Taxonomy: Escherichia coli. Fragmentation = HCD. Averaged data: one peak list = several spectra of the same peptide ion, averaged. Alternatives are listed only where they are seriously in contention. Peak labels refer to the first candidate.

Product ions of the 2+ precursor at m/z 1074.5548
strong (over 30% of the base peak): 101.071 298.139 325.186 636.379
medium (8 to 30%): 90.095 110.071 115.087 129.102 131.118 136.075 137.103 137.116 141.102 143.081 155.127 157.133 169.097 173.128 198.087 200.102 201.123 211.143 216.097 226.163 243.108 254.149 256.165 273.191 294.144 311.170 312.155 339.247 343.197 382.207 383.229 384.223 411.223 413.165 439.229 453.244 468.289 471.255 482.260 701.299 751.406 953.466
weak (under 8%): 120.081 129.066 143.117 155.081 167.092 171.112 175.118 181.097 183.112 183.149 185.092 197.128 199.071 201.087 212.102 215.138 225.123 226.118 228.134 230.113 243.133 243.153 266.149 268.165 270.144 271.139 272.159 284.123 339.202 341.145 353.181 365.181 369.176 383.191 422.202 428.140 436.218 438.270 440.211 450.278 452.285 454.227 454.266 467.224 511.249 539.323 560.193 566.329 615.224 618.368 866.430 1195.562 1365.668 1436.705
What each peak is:
mz,ion
155.127,y1
226.163,y2
339.247,y3
468.289,y4
539.323,y5
636.379,y6
751.406,y7
866.430,y8
953.466,y9
1195.562,y11
1365.668,y13
1436.705,y14
143.081,b2
256.165,b3
384.223,b4
471.255,b5
137.116,y1-H2O
450.278,y4-H2O
618.368,y6-H2O
453.244,b5-H2O
454.227,b5-NH3
566.329,b6-H2O
115.087,a2
284.123,int DPA
298.139,int PAE
411.223,int PAEI
413.165,int DPAE
482.260,int PAEIA
101.071,imm. Q
Proposed sequence: AALQSLQAGLNQSDDPAEIAK(+8)
Est. probability: 99%
Elemental formula: C84[13C]6H150N24[15N]2O34
Intensity explained: 43%
Bond coverage: 16 of 20
Protein match: Leu/Ile/Val-binding protein (livJ, P0AD96)
Protein positions: 305-325